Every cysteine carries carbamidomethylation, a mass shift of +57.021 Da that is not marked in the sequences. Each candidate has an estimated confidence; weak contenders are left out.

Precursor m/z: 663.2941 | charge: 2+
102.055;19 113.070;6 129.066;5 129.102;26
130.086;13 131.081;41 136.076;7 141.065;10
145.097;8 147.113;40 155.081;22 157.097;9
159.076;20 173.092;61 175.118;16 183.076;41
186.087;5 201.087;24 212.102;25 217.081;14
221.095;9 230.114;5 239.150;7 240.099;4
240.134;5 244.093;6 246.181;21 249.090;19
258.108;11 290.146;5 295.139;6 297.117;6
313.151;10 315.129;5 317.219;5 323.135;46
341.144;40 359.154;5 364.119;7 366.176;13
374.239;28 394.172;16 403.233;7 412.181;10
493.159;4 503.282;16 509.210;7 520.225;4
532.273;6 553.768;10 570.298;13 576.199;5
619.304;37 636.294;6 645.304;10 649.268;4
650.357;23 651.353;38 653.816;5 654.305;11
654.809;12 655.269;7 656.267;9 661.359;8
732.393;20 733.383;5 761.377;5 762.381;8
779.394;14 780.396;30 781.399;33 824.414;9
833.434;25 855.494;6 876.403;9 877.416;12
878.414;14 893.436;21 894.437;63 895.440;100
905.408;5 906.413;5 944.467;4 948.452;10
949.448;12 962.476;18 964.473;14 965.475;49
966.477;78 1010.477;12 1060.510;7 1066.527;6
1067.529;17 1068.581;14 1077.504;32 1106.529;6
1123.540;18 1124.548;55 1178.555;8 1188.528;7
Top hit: M(+15.99)TDETISEIDR
How sure: high, 90%
Not ruled out: none found
Elemental formula: C52H88N14O24S; Mass error: -6.0 ppm
Peak identities:
102.055	immonium E
175.118	y1
221.095	a2
249.090	b2
290.146	y2
364.119	b3
403.233	y3
493.159	b4
532.273	y4
576.199	b5-H2O
619.304	y5
732.393	y6
833.434	y7
944.467	y8-H2O
962.476	y8
1077.504	y9
1178.555	y10
Apparently also in the isolation window: EAGTANEFEGAVK, 2+, precursor 661.81. Ions: y1 147.113, b2 201.087, y2 246.181, b3 258.108, y3 317.219, b4 359.154, y4 374.239, y5 503.282, y7 779.394, y8 893.436, y9 964.473

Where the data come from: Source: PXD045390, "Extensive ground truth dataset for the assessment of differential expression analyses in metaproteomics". The protein sample was treated with trypsin for digestion. Run on Orbitrap Exploris 480, fragmented with HCD.